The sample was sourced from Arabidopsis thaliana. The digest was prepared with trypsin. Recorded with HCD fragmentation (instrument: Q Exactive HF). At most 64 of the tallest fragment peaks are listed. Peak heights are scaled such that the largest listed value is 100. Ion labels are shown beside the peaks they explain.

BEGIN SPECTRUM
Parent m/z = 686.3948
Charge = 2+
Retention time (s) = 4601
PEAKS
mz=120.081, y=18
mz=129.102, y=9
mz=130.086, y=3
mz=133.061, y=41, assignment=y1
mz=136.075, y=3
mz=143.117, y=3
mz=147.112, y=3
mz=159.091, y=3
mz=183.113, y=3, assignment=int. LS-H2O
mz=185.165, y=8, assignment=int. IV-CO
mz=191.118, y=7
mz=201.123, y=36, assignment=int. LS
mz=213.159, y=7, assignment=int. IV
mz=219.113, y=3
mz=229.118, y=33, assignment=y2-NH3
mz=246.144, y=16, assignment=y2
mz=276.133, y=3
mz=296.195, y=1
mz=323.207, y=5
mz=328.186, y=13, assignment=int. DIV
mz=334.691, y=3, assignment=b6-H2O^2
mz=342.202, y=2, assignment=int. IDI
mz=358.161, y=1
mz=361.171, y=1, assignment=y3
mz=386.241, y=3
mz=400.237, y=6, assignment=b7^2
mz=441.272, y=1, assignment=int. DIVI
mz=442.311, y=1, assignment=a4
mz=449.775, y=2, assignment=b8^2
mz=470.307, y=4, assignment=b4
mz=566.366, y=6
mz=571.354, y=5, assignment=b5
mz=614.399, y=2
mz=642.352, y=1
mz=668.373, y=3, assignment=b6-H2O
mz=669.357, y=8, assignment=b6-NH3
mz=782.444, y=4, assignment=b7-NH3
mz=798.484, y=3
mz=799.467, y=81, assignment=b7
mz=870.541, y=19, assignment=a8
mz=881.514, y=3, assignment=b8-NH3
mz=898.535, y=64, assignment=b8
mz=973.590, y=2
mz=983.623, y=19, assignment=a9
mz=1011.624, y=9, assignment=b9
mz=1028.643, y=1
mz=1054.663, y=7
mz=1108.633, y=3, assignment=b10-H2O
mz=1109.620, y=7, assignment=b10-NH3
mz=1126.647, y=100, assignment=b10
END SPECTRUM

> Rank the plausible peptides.
RLSLTDIVIDIN, 0.99

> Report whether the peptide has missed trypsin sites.
1: after R1.

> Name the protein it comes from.
Large ribosomal subunit protein eL14z (RPL14A, Q9SIM4), residues 52 to 63; it is shared, with other genes numbering 2.

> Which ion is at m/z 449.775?
Identity of m/z 449.775: b8^2 - the first 8 residues (RLSLTDIV), charge 2+.

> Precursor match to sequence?
The calculated m/z comes out at 686.3957, for an error of -1.4 ppm.